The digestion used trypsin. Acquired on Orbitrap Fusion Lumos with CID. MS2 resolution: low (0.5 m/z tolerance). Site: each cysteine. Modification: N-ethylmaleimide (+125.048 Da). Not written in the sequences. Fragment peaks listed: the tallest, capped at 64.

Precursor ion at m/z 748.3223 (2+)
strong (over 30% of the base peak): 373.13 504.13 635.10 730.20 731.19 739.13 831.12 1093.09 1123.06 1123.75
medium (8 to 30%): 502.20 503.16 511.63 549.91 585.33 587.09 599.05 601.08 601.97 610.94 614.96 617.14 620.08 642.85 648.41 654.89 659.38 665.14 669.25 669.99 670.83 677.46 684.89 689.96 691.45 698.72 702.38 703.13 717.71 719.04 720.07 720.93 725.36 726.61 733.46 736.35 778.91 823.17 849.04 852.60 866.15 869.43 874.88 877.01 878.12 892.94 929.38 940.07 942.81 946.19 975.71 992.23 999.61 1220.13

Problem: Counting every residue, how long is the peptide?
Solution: It contains 12 residues.

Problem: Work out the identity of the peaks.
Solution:
- 373.13: y3 +PTR
- 504.13: y4 +M
- 831.12: y6 +CV
- 946.19: y7 +D
- 1093.09: y8 +F
- 549.91: b5
- 665.14: b6 +D
- 892.94: b7 +C
- 992.23: b8 +V
- 1123.06: b9 +M
- 1220.13: b10 +P
- 739.13: parent-18^2

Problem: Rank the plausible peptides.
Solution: GVDMFDCVMPTR (prob. 0.99)

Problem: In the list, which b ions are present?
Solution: b5, b6, b7, b8, b9 and b10.

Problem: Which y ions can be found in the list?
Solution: y3, y4, y6, y7 and y8.

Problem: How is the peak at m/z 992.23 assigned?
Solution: The annotation at m/z 992.23 is b8, which stands for the first 8 residues (GVDMFDCV), charge 1+.

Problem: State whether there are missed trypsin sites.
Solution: Zero missed sites.